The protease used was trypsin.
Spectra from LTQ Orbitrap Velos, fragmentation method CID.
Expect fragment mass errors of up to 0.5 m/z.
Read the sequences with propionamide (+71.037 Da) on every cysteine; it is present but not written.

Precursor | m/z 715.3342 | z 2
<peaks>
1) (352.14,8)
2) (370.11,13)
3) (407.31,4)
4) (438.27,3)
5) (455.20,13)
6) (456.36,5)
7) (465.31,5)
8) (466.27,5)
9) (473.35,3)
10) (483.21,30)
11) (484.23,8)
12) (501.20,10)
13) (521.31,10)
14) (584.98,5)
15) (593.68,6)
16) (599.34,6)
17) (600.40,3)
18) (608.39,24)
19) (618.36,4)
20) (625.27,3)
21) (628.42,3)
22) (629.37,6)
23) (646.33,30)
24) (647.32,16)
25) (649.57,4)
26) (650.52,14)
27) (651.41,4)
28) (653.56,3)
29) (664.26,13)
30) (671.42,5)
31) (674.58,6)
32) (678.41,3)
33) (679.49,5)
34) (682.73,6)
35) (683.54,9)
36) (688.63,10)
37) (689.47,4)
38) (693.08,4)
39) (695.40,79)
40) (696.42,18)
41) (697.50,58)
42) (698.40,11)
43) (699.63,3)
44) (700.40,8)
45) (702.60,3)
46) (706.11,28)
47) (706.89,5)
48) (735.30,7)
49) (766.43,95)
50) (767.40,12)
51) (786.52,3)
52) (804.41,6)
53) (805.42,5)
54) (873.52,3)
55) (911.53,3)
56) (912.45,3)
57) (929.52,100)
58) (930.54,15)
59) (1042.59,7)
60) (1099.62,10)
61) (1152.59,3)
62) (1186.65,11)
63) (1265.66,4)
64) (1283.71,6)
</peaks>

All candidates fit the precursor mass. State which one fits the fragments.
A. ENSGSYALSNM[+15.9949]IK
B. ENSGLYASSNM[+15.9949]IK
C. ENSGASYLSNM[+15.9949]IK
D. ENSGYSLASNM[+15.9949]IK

B
b and y ion matches: 9 for A, 16 for B, 9 for C and 10 for D.

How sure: almost certain
Interpreted peaks:
370.11: b4-H2O+
407.31: y3+
465.31: y8++
473.35: a5+
483.21: b5-H2O+
501.20: b5+
521.31: y4+
608.39: y5+
646.33: b6-H2O+
664.26: b6+
678.41: y6-NH3+
695.40: y6+
696.42: y6+ M+1
735.30: b7+
766.43: y7+
767.40: y7+ M+1
804.41: b8-H2O+
911.53: y8-H2O+
929.52: y8+
930.54: y8+ M+1
1042.59: y9+
1099.62: y10+
1152.59: b11-H2O+
1186.65: y11+
1265.66: b12-H2O+